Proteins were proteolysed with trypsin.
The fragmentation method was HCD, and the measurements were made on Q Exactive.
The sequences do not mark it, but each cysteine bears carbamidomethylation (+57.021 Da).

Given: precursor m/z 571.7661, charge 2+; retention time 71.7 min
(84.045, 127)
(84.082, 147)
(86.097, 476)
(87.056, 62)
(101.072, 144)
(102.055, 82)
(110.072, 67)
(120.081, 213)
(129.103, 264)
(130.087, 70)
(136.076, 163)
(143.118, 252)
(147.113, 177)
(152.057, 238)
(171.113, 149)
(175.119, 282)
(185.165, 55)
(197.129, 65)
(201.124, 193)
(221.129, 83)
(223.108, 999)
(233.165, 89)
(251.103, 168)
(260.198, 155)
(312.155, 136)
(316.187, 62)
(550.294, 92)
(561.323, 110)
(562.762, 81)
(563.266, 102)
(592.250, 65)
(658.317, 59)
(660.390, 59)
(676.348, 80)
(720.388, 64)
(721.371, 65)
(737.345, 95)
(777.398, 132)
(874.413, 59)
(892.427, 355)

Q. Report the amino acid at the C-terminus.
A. Residue: lysine (K).

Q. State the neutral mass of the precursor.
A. A neutral mass of 1141.518 Da follows from (m/z − 1.00728) × 2.

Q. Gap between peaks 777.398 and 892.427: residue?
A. gap=115.029; residue=aspartate (D); residue mass=115.027

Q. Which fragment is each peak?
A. 223.108 is a2, 86.097 is immonium L/I, 892.427 is y8, 129.103 is y1-H2O, 147.113 is y1, 251.103 is b2, 136.076 is immonium Y, 84.082 is immonium K-NH3, 777.398 is y7, 84.045 is immonium E-H2O, 561.323 is y5, 563.266 is p-H2O 2+ isotope, 102.055 is immonium E, 562.762 is p-H2O 2+, 676.348 is y6, 130.087 is y1-NH3, 874.413 is y8-H2O

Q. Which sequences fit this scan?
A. SYDTDATIEK (prob. 98%)

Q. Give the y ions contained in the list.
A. y1, y5, y6, y7 and y8.